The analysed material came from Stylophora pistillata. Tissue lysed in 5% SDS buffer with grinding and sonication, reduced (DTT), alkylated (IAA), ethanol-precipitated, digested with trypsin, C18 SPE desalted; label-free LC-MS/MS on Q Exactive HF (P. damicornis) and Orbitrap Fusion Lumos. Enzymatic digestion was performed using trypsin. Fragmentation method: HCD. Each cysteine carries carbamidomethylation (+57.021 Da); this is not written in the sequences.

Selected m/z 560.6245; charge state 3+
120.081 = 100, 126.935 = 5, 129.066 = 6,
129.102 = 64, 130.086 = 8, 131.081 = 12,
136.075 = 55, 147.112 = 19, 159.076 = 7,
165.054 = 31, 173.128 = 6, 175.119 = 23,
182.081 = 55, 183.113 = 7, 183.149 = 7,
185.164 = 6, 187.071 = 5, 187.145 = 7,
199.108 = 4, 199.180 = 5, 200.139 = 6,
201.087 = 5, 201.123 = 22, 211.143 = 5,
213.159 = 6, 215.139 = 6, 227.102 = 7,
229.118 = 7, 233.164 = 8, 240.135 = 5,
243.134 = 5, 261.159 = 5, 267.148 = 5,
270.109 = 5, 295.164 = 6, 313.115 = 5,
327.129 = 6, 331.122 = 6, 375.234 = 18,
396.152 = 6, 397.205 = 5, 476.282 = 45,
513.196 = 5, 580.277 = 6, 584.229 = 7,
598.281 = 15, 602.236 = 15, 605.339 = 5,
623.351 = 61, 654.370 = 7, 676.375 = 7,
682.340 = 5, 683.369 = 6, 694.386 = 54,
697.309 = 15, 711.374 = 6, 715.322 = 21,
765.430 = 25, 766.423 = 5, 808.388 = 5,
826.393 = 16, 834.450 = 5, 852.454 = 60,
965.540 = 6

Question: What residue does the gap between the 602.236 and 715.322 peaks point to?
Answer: With a residue mass of 113.084, leucine or isoleucine (L/I) matches the gap of 113.086.

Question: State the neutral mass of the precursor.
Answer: That works out to 1678.852 Da: (m/z − 1.00728) × 3.

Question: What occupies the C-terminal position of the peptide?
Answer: It is arginine (R).

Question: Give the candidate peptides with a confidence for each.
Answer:
1. AGSDAAELLSAAFTTVR [firm]

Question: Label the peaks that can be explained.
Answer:
mz,ion
120.081,imm. F
623.351,y5
852.454,y8
694.386,y6
476.282,y4
765.430,y7
175.119,y1
201.123,internal-LS
715.322,b8
375.234,y3
602.236,b7
697.309,b8-H2O
131.081,internal-SA-CO
676.375,y6-H2O
183.113,internal-LS-H2O
584.229,b7-H2O
159.076,internal-SA
331.122,b4
215.139,internal-EL-CO
129.066,b2
965.540,y9
173.128,internal-LS-CO
605.339,y5-H2O
243.134,internal-EL
313.115,b4-H2O
201.087,internal-AE
187.071,internal-DA
834.450,y8-H2O